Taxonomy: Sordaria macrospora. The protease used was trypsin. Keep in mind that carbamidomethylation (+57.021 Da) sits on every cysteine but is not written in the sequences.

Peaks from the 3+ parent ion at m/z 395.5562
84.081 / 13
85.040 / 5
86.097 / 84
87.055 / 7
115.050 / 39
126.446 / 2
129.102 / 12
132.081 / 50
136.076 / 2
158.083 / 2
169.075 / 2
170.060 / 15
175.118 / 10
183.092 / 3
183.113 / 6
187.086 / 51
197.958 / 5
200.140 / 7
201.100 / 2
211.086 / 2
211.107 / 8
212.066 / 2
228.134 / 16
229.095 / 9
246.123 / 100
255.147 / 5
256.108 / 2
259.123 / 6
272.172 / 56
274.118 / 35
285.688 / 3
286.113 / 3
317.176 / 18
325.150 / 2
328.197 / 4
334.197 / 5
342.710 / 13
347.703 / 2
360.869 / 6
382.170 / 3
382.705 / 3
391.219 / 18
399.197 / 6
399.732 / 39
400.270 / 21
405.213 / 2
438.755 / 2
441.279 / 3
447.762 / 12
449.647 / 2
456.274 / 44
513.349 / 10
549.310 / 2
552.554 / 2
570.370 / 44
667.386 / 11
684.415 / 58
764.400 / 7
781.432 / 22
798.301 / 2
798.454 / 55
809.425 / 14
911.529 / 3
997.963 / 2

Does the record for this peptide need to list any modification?
Nope.

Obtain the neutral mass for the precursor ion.
A neutral mass of 1183.647 Da follows from (m/z − 1.00728) × 3.

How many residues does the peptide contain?
The peptide has 10 residues.

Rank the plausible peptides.
1. SWINNGLKPR | 99%

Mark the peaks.
a2	246.123
L/I immonium	86.097
y6	684.415
y2	272.172
y7	798.454
y8(2+)	456.274
y5	570.370
y7(2+)	399.732
b2	274.118
y7-NH3	781.432
y3	400.270
y7-NH3(2+)	391.219
int. IN	228.134
K-NH3 immonium	84.081
y6(2+)	342.710
y8-NH3(2+)	447.762
y6-NH3	667.386
y1	175.118
y4	513.349
int. IN-CO	200.140
N immonium	87.055
int. INNG	399.197
y6-NH3(2+)	334.197
y2-NH3	255.147
int. NNG	286.113
y8	911.529
y5(2+)	285.688
b2-H2O	256.108
y9(2+)	549.310

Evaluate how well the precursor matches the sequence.
The calculated value is m/z 395.5560, and the resulting error is +0.5 ppm.

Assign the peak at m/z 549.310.
The ion y9(2+) accounts for m/z 549.310: the last 9 residues (WINNGLKPR), charge 2+.